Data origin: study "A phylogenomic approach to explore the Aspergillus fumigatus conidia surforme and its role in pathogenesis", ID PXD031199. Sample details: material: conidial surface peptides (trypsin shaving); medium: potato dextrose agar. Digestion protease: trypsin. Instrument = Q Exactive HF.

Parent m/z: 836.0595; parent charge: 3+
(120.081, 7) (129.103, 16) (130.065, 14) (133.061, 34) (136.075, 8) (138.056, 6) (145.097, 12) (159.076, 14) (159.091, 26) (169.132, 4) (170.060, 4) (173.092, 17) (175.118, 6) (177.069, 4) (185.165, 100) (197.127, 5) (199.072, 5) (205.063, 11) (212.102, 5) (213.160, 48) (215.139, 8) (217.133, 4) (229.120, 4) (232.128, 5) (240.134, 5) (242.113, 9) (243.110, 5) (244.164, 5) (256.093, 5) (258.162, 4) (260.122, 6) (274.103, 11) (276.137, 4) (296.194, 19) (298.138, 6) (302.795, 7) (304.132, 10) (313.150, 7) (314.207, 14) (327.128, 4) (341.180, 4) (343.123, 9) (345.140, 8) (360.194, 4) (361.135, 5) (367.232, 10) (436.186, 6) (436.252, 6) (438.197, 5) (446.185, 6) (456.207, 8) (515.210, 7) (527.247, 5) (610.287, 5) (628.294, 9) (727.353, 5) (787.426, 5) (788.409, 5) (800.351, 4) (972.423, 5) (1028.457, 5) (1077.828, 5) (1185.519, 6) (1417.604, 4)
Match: VITASADSIWVNDRDANNQM[+15.9949]GVN
Estimated confidence: 60%
Other candidates: none in contention
Ion assignments:
133.061 → y(1)
145.097 → internal TA-CO
159.076 → internal AS
159.091 → imm(W)
173.092 → internal TA
177.069 → internal M[+15.9949]G-CO
185.165 → a(2)
197.127 → internal IT-H2O
205.063 → internal M[+15.9949]G
213.160 → b(2)
215.139 → internal IT
232.128 → y(2)
242.113 → internal TAS-H2O
243.110 → internal NQ
256.093 → internal SAD-H2O
260.122 → internal TAS
274.103 → internal SAD
296.194 → b(3)-H2O
304.132 → internal M[+15.9949]GV
314.207 → b(3)
345.140 → internal ASAD
361.135 → internal SADS
367.232 → b(4)-H2O
436.186 → y(4)
1185.519 → y(11)-CH4SO